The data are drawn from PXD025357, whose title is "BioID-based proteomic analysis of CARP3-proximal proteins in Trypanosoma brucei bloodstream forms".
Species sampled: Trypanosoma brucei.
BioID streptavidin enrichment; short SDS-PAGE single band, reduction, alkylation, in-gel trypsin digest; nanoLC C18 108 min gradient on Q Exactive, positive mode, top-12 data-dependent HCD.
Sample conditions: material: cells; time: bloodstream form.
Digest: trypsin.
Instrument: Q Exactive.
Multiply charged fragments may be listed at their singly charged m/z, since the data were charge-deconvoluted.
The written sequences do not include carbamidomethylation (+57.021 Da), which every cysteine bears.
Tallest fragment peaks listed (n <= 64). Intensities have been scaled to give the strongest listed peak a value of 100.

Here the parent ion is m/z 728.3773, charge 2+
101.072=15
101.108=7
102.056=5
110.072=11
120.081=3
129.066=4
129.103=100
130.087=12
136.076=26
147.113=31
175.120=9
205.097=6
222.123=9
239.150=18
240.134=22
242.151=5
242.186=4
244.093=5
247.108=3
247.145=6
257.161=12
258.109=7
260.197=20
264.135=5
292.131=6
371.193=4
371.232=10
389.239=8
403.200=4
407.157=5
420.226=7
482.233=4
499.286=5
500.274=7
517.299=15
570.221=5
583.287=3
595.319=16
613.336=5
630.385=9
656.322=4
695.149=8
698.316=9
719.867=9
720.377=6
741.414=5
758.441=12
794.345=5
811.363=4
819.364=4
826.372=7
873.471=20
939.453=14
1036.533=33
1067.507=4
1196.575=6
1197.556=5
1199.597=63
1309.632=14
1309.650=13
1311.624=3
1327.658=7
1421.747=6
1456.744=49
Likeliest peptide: KQYYN[Deamidated]QIQELK [99%]
Mods: deamidation on N5
Chemical formula: C66H102N16O21
Precursor error: -0.3 ppm
Intensity explained: 75%
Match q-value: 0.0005
Protein: Kinesin-like protein (Tb10.61.1750, Q388B7)
Species: Trypanosoma brucei
Precursor neutral mass: 1454.740 Da
Residues whose order the peaks leave open: none
Ions assigned: {"y1-H2O": 129.103, "y9": 1199.597, "y8": 1036.533, "y1": 147.113, "imm. Y": 136.076, "b2-NH3": 240.134, "y2": 260.197, "y7": 873.471, "b2-H2O": 239.150, "y4": 517.299, "imm. Q": 101.072, "b7": 939.453, "b10": 1309.650, "y1-NH3": 130.087, "y6": 758.441, "b2": 257.161, "y3-H2O": 371.232, "b5": 698.316, "y5": 630.385, "parent-NH3++": 719.867, "y3": 389.239, "b6": 826.372, "y10": 1327.658, "y4-NH3": 500.274, "b3": 420.226, "QE internal": 258.109, "a1": 101.108, "QY internal": 292.131, "imm. E": 102.056, "N[Deamidated]Q internal": 244.093, "QYYN[Deamidated] internal": 570.221, "YN[Deamidated]Q internal": 407.157, "QI internal": 242.151, "y6-NH3": 741.414, "y4-H2O": 499.286, "QY-CO internal": 264.135, "b3-NH3": 403.200, "b8": 1067.507, "y2-H2O": 242.186, "IQE internal": 371.193, "b4": 583.287}